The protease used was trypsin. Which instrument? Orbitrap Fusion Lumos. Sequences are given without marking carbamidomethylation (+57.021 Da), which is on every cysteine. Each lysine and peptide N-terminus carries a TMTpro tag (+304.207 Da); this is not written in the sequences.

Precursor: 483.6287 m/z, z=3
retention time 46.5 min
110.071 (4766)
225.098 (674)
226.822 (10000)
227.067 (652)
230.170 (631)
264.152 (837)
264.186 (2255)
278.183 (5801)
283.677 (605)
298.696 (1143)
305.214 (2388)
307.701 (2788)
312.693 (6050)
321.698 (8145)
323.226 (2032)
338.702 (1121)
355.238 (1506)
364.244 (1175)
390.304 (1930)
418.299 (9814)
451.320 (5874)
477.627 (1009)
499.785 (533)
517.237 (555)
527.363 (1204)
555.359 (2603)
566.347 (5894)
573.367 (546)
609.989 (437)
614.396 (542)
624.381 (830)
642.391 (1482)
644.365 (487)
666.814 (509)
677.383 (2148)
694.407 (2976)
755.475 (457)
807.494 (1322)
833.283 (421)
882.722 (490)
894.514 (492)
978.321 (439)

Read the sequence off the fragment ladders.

Charge 3+ and m/z 483.6287 put the neutral mass of the precursor at 1447.864 Da.

From the C-terminus, the y series, with water plus one proton (19.018) as its origin:
y1 451.320: +432.302 = K(+304.21)
y2 566.347: +115.027 = D
y3 694.407: +128.060 = Q
y4 807.494: +113.087 = L/I
Last y ion to whole peptide (MH+): 641.38 = an open gap

b ladder (N-terminus first), start = proton (1.007):
b1 418.299: +417.292 = L/I with the terminal +304.21
b2 555.359: +137.060 = H
b3 642.391: +87.032 = S
b4 755.475: +113.084 = L/I
Last b ion to MH+ minus water: 675.39 = an open gap

The matching peptide is LHSLQDK; 1447.864 Da is its calculated mass. The mass differences alone cannot distinguish L from I.

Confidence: 99%
Labelled peaks: {"y1": 451.320, "y2": 566.347, "y2(2+)": 283.677, "y3": 694.407, "y4": 807.494, "b1": 418.299, "b2": 555.359, "b2(2+)": 278.183, "b3": 642.391, "b3(2+)": 321.698, "b4": 755.475, "b6(2+)": 499.785, "y3-17": 677.383, "y3-18(2+)": 338.702, "b3-18": 624.381, "b3-18(2+)": 312.693, "a1": 390.304, "a2": 527.363, "a3": 614.396, "parent-18(3+)": 477.627, "int. HS": 225.098, "imm H": 110.071, "tag ion": 305.214}